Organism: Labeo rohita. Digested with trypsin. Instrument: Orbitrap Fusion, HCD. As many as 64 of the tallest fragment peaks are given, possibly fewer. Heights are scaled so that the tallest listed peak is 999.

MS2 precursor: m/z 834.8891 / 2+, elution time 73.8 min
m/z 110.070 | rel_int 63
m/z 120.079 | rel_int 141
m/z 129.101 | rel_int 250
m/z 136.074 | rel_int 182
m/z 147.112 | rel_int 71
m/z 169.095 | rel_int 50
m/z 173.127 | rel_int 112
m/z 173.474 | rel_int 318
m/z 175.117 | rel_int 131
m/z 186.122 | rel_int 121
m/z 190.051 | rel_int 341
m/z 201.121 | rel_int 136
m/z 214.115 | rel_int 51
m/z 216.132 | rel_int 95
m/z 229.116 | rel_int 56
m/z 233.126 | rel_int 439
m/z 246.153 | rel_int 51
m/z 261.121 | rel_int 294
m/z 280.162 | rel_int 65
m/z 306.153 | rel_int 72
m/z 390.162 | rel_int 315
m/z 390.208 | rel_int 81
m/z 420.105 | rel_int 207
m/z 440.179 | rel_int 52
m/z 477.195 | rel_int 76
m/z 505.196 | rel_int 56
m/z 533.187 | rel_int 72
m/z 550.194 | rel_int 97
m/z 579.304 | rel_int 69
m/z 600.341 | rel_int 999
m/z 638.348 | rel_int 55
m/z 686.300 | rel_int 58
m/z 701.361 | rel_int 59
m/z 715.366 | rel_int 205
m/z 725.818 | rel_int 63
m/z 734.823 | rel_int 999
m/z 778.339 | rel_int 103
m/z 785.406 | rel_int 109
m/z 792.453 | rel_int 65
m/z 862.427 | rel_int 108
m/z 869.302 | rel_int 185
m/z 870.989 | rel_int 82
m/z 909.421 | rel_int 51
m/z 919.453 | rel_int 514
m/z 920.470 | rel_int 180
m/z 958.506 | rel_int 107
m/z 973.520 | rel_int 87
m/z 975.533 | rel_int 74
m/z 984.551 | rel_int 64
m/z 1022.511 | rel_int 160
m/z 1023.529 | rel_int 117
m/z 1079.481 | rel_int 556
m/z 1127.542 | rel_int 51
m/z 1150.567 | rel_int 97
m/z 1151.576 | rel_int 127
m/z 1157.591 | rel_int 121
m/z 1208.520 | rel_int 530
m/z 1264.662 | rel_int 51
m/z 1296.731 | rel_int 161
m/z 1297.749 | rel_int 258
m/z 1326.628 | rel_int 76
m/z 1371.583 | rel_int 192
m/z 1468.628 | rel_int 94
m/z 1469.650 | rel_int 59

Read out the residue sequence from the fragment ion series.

The precursor has m/z 834.8891 and charge 2+, which gives a neutral mass of 1667.764 Da.

y series from the C-terminal end, starting value H2O + H+ (19.018):
y1 175.117: +156.099 = R
y2 246.153: +71.036 = A
y4 390.208: +144.055 = a gap that fits G + S (order open)
y6 600.341: +210.133 = a gap that fits L/I + P (order open)
y7 715.366: +115.025 = D
y8 862.427: +147.061 = F
y9 919.453: +57.026 = G
y10 1079.481: +160.028 = C(+57.02)
y11 1208.520: +129.039 = E
y12 1371.583: +163.063 = Y
y13 1468.628: +97.045 = P
Between the last y ion and the whole peptide (MH+): 200.14 = a gap (residues unknown)

Reading, N- to C-terminus: [200.14]PYEC[Carbamidomethyl]GFD[210.133][144.055]AR (unresolved stretches are given as masses).

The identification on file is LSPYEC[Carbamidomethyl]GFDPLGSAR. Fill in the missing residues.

200.14: LS, 200.116 by calculation
210.133: PL, 210.137 by calculation
144.055: GS, 144.053 by calculation
Total: 1667.761 Da calculated, 1667.764 Da from the precursor.

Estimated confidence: 99%
Fragment ions: 600.341 = y6+; 734.823 = y13++; 1079.481 = y10+; 1208.520 = y11+; 919.453 = y9+; 233.126 = int PY-CO; 390.162 = int PYE; 261.121 = int PY; 715.366 = y7+; 1371.583 = y12+; 136.074 = imm(Y); 120.079 = imm(F); 201.121 = b2+; 175.117 = y1+; 173.127 = a2+; 862.427 = y8+; 778.339 = y14++; 550.194 = int PYEC[Carbamidomethyl]; 1468.628 = y13+; 390.208 = y4+; 477.195 = int SPYE; 280.162 = b3-H2O+; 725.818 = y13-H2O++; 686.300 = y12++; 246.153 = y2+